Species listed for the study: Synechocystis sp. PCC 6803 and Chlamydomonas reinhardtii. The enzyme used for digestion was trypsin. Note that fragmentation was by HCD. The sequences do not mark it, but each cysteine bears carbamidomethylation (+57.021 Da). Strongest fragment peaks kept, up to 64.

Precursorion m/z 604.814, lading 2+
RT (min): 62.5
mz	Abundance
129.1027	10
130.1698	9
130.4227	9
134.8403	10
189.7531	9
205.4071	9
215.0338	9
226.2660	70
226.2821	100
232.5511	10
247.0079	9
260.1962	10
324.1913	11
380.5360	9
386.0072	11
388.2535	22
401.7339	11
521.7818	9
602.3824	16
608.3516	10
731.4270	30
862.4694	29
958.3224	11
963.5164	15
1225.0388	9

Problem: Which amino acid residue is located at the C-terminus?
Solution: Lysine (K).

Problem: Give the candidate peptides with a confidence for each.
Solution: GSTTMETLGALK (prob. 0.99)

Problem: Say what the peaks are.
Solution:
y1-H2O: 129.1027
y2: 260.1962
y4: 388.2535
y6: 602.3824
y7: 731.4270
y8: 862.4694
y9: 963.5164

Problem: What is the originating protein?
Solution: acetyl-CoA C-acyltransferase (CHLRE_17g723650v5, A8J6J6, Chlamydomonas reinhardtii), residues 263 to 274.